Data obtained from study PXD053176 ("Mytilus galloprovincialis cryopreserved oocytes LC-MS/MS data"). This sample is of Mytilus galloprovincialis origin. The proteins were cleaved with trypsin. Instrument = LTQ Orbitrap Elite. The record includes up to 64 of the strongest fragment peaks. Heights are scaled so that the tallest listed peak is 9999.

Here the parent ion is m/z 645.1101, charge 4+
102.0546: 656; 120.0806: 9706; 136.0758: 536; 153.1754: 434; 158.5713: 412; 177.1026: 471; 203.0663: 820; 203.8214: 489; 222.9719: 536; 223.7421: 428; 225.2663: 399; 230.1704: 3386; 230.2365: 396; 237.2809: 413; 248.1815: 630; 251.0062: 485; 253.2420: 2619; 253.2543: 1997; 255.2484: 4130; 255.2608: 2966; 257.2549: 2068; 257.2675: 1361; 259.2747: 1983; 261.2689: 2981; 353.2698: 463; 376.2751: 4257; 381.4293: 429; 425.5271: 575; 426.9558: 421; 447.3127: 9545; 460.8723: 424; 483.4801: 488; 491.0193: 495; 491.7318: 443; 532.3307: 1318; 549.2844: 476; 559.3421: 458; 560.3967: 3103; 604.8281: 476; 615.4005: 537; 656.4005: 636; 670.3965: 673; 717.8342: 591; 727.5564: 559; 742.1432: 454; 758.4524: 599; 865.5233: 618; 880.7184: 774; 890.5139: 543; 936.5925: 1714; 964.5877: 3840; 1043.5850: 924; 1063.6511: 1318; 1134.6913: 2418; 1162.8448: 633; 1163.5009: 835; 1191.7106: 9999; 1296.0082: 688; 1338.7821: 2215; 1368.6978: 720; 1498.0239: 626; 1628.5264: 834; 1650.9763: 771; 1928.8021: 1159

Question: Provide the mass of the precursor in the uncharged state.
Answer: 2576.411 Da, the result of (m/z minus 1.00728) times 4.

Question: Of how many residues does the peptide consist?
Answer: 18 residues.

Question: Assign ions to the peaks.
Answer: 102.0546: Imm-E, 120.0806: Imm-F, 136.0758: Imm-Y, 203.0663: internal SD, 230.1704: intact tag, 376.2751: y1, 447.3127: y2, 532.3307: b5++, 559.3421: b6-NH3++, 560.3967: y3, 865.5233: b3, 890.5139: y7, 936.5925: a4, 964.5877: b4, 1063.6511: b5, 1134.6913: b6, 1191.7106: b7, 1338.7821: b8, 1368.6978: y11-H2O

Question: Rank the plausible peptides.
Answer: [TMT6plex]-K[TMT6plex]DYVVAGFFSDGGSELAK[TMT6plex], confident, 99%

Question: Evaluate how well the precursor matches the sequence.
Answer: A theoretical m/z of 645.1096 puts the error at +0.7 ppm.